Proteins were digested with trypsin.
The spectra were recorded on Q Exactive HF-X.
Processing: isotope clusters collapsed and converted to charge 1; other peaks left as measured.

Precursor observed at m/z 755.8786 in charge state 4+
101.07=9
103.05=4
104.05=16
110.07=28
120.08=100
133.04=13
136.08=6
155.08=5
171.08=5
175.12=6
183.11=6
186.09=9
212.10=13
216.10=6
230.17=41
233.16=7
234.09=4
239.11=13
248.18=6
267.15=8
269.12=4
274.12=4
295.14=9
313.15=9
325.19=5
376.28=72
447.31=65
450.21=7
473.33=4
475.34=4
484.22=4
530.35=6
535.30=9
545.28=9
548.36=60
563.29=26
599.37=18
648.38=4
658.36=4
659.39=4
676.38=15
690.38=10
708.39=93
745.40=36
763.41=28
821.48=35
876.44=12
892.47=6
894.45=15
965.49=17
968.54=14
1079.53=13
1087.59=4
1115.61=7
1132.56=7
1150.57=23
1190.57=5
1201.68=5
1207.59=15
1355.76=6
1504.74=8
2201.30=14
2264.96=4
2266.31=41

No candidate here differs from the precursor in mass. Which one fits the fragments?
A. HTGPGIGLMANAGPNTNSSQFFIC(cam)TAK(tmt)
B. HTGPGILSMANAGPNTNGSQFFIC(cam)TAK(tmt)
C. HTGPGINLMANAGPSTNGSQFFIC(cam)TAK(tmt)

B; HTGPGILSMANAGPNTNGSQFFIC(cam)TAK(tmt). Matched ions (b and y): 10 for A, 17 for B and 10 for C.

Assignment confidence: 99%
Assigned peaks: 101.07 is imm. Q, 104.05 is imm. M, 110.07 is imm. H, 120.08 is imm. F, 133.04 is imm. C(cam), 155.08 is internal GP, 186.09 is internal AN, 212.10 is internal PN, 216.10 is internal NT, 230.17 is tag ion, 239.11 is b2, 269.12 is internal GPN, 274.12 is internal IC(cam), 295.14 is internal PNT-H2O, 313.15 is internal PNT, 325.19 is internal GPGI, 376.28 is y1, 447.31 is y2, 450.21 is b5, 484.22 is internal PNTNG, 530.35 is y3-H2O, 535.30 is a6, 545.28 is b6-H2O, 548.36 is y3, 563.29 is b6, 648.38 is a7, 658.36 is b7-H2O, 676.38 is b7, 690.38 is y4-H2O, 708.39 is y4, 745.40 is b8-H2O, 763.41 is b8, 821.48 is y5, 876.44 is b9-H2O, 894.45 is b9, 965.49 is b10, 968.54 is y6, 1079.53 is b11, 1115.61 is y7, 1132.56 is b12-H2O, 1150.57 is b12, 1190.57 is b13-NH3, 1207.59 is b13